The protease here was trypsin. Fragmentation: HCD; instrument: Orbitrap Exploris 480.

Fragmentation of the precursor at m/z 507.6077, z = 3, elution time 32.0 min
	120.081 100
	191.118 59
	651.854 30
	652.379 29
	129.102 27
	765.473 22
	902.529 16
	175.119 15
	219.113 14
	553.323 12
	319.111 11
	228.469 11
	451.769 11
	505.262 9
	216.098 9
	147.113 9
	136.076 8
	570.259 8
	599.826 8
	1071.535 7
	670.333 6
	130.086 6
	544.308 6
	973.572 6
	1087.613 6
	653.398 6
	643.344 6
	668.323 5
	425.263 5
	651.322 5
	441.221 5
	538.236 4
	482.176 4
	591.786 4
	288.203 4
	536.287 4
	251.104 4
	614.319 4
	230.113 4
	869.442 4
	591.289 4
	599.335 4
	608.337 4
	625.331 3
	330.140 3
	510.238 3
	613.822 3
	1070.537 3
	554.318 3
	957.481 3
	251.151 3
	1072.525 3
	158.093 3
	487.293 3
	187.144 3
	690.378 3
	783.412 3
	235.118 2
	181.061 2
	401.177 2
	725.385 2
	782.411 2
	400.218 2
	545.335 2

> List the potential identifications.
AFSQNAHLVQHLR (99%)

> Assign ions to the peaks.
immonium F at 120.081; y1-NH3 at 158.093; y1 at 175.119; a2 at 191.118; internal-SQ at 216.098; b2 at 219.113; internal-HL at 251.151; y2 at 288.203; internal-SQN at 330.140; internal-SQNA at 401.177; y3 at 425.263; y7^2 at 451.769; y8^2 at 487.293; y4-NH3 at 536.287; y9^2 at 544.308; y4 at 553.323; y10-NH3^2 at 599.826; y10^2 at 608.337; y11-NH3^2 at 643.344; y11^2 at 651.854; y12^2 at 725.385; y6 at 765.473; y7 at 902.529; y8 at 973.572; y9 at 1087.613
Likely co-fragmented peptide: AFTQNSSLVEHER, 3+, precursor 506.58. Ions: y3 at 441.221; y4 at 570.259; y6 at 782.411; y7 at 869.442